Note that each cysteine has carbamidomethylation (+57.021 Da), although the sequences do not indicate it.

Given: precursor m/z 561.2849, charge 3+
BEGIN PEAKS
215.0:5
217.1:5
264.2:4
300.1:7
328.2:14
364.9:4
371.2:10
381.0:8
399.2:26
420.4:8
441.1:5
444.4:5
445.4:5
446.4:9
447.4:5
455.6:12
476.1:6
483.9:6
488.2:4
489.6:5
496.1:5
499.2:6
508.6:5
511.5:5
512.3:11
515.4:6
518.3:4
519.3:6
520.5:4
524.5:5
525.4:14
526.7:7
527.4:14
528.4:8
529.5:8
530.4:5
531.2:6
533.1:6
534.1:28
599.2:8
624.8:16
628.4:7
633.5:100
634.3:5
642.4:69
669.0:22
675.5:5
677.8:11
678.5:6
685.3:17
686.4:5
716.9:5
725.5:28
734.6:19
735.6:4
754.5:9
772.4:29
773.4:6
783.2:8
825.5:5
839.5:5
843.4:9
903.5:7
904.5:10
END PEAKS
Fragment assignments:
| m/z | ion |
|---|---|
| 527.4 | y5 |
| 628.4 | y6 +T |
| 685.3 | y7 +G |
| 772.4 | y8 +S |
| 843.4 | y9 +A |
| 642.4 | y13^2+ |
| 677.8 | y14^2+ +A |
| 734.6 | y15^2+ +L |
| 215.0 | b2 +VD |
| 328.2 | b3 +L |
| 399.2 | b4 +A |
| 839.5 | b8 |
| 420.4 | b8^2+ |
| 455.6 | b9^2+ +A |
| 633.5 | y13-18^2+ |
| 669.0 | y14-18^2+ |
| 725.5 | y15-18^2+ |
| 371.2 | a4 |
| 686.4 | y7 isotope |
| 773.4 | y8 isotope |
Hits:
  VDLAPTNQASGTPGPEK - 99%
Modified residues: none; Monoisotopic mass: 1680.8319 Da; Error: +0.6 ppm; Share of listed intensity explained: 58%; Bonds covered: 8 of 16; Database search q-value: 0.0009; Source protein: DUF1410 domain-containing protein (mhp447, Q600K8); Position in protein: 691-707; Precursor neutral mass: 1680.833 Da; Order not shown by the fragments: V1-D2, P5-Q8, P13-K17

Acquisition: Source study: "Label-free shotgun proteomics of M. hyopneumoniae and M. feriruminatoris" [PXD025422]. The study's record names Mesomycoplasma hyopneumoniae 232 and Mycoplasma feriruminatoris. Whole-proteome label-free shotgun comparison of a slow-growing mycoplasma (M. hyopneumoniae) and a fast-growing one (M. feriruminatoris) to study proteome features linked to growth rate. Cells of each species were grown in their own medium, lysed with urea or SDS buffer, with two biological replicates per condition and species. Conditions of this sample: strain: 232; material: cells; medium: Hayflick medium without glucose with 0.5% sodium pyruvate; time: 48 h growth. Digest: trypsin. The mass spectrometer used was LTQ Orbitrap Velos, with CID as the fragmentation method. The fragment scans are low resolution (about ±0.5 m/z).